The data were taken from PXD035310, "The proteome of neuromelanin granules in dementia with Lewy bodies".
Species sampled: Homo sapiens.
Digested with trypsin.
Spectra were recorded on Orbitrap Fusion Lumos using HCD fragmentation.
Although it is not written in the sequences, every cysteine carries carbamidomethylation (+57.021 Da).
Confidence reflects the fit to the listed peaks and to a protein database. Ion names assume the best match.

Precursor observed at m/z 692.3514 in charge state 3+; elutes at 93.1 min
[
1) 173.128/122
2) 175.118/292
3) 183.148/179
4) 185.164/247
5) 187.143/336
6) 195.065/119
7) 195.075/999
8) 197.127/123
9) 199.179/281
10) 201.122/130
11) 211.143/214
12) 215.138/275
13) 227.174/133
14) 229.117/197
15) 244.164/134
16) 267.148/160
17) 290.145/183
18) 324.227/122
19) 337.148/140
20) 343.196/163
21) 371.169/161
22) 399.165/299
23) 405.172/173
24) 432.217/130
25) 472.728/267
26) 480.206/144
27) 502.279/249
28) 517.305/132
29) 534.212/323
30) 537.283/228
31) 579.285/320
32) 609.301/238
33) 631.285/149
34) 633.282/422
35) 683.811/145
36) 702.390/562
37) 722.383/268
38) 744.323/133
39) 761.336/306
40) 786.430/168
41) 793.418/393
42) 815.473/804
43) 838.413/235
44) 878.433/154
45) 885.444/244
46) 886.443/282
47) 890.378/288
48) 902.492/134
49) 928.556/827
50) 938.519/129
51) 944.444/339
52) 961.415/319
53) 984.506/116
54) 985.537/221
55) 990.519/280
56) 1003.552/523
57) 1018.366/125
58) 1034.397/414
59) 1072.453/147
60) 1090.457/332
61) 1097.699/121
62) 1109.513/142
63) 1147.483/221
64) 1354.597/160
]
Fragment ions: {"y4": 517.31, "y6": 702.39, "y7": 815.47, "y8": 928.56, "b2": 215.14, "b3": 343.20, "b5": 631.29, "b8": 1034.40, "b9": 1147.48, "b2-H2O": 197.13, "a2": 187.14}
Call: TIQQCCENILLNAAWLK
Assignment confidence: 0.99
Modifications: only the fixed ones | Chemical formula: C90H147N25O27S2 | Matched intensity: 25% | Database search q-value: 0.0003 | Organism: Homo sapiens | Neutral mass: 2074.032 Da